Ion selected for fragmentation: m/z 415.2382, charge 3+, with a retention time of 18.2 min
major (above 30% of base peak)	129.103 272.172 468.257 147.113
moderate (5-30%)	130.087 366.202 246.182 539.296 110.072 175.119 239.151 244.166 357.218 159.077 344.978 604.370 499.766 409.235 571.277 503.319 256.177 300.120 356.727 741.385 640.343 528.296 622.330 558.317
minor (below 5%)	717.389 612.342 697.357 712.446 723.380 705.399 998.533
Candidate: VRPDATTKEVK [99%]
Mods: none | Molecular formula: C53H94N16O18 | Backbone bonds with an ion: 7 of 10 | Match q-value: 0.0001 | From protein: Nucleolar transcription factor 1 (Ubtf, P25976) | Protein positions: 217-227 | Species: Mus musculus | Observed mass: 1242.693 Da | Order taken from the database: V1-R2, P3-D4, K8-E9
Peak assignments: y1 (147.113); y2 (246.182); y4 (503.319); y5 (604.370); b2 (256.177); b4 (468.257); b5 (539.296); b6 (640.343); b7 (741.385); b9 (998.533); b9(2+) (499.766); y1-H2O (129.103); y1-NH3 (130.087); y3-H2O (357.218); b2-NH3 (239.151); b6-H2O (622.330); b7-H2O (723.380); parent-H2O(3+) (409.235)

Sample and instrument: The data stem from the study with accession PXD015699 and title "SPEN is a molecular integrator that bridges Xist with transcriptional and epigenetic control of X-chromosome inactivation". The origin of the sample is Mus musculus. Recorded for this sample: material: nuclear extract; extract: GFP-trap immunoprecipitate. The proteins were cleaved with trypsin. MS2 spectra: HCD, acquired on Q Exactive HF-X.